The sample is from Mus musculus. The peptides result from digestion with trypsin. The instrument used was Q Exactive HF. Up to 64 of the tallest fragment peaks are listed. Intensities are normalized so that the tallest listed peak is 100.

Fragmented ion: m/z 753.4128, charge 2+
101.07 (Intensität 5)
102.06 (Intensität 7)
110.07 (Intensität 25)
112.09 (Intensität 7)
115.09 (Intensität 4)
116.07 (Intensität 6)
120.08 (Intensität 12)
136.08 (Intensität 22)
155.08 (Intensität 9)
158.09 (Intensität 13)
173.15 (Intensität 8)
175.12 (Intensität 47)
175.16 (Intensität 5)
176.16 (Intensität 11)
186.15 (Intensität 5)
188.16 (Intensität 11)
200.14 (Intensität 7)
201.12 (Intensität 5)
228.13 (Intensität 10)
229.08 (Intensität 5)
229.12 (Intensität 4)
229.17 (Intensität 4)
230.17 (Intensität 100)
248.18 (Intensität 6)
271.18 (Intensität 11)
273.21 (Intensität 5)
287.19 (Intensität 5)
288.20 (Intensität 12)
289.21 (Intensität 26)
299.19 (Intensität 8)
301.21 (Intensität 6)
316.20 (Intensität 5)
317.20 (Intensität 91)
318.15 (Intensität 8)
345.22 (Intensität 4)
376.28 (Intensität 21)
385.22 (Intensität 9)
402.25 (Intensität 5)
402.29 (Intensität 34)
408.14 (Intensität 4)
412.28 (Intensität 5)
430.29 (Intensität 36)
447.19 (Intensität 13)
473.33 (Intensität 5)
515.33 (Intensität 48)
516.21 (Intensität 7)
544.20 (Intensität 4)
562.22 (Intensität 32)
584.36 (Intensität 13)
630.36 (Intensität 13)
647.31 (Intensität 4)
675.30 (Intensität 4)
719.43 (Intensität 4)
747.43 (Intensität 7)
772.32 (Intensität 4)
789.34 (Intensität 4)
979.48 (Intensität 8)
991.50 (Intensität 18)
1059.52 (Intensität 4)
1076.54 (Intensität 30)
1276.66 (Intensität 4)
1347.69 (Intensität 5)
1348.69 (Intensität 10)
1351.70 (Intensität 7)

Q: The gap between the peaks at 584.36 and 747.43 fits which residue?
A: Taking the difference yields 163.07, in agreement with tyrosine (Y), residue mass 163.06.

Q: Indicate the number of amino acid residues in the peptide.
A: The peptide is 11 residues long.

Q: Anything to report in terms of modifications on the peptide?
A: Yes: a TMT 6/10/11-plex tag on the N-terminus.

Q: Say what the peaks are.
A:
y1 +R 175.12
y2 +L 288.20
y3 +N 402.25
y4 +I 515.33
y5 +D 630.36
y8 +GYE 979.48
y9 +P 1076.54
b1 +[+229.1629]-S 317.20
b2 +I 430.29
b4 +PG 584.36
b5 +Y 747.43
b7 +ED 991.50
y1-NH3 158.09
y2-NH3 271.18
y3-NH3 385.22
y9-NH3 1059.52
b2-H2O 412.28
a1 289.21
a2 402.29
a5 719.43
internal-PG 155.08
internal-IN-CO 200.14
internal-DI-CO 201.12
internal-IN 228.13
internal-DI 229.12
internal-PGY 318.15
internal-YED 408.14
internal-PGYE 447.19
internal-PGYED 562.22
internal-PGYEDI 675.30
E immonium 102.06
R-NH3 immonium 112.09
Y immonium 136.08
intact tag 230.17

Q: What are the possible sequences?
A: [+229.1629]-SIPGYEDINLR [high, 99%]

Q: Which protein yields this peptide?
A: Biotin--protein ligase (Hlcs, Q920N2), residues 551 to 561.

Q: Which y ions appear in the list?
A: y1, y2, y3, y4, y5, y8 and y9.